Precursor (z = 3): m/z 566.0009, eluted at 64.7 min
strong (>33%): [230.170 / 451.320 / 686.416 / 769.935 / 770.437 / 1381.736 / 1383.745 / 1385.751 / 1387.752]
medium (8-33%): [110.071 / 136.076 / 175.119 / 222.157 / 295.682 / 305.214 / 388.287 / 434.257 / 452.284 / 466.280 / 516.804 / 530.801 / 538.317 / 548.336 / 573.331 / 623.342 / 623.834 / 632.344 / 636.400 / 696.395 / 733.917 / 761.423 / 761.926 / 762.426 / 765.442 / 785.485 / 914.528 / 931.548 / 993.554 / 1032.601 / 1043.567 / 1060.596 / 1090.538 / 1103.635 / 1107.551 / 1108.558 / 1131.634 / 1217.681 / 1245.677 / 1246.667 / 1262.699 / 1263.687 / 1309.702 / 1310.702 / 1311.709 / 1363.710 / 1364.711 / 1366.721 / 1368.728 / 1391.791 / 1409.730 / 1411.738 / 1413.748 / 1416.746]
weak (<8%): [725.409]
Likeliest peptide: [TMTpro]-ERIVEEANK[TMTpro]
Estimated probability: 0.99
Mods: a TMTpro tag on the N-terminus and a TMTpro tag on K9; Chemical formula: C61[13C]14H128N16[15N]4O23; Theoretical neutral mass: 1694.9812 Da; Precursor error: -0.2 ppm; Share of listed intensity explained: 27%; Bonds covered: 7 of 8; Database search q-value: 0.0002
Matched peaks:
ion	m/z
y1	451.320
y3	636.400
y4	765.442
y6	993.554
b1	434.257
b2++	295.682
b5	931.548
b5++	466.280
b6	1060.596
b6++	530.801
b7	1131.634
b8	1245.677
b8++	623.342
y2-NH3	548.336
b2-NH3	573.331
b3-NH3	686.416
b4-NH3	785.485
b5-NH3	914.528
b6-NH3	1043.567
a6	1032.601
a7	1103.635
a8	1217.681
whole tag	305.214

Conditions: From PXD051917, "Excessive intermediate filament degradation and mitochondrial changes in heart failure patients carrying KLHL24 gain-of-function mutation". Source organism: Homo sapiens. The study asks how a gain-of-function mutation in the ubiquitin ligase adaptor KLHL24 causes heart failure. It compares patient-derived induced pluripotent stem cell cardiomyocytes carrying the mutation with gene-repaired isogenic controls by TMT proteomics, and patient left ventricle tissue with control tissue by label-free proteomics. Digested with trypsin. Instrument: Orbitrap Exploris 480; fragmentation: HCD.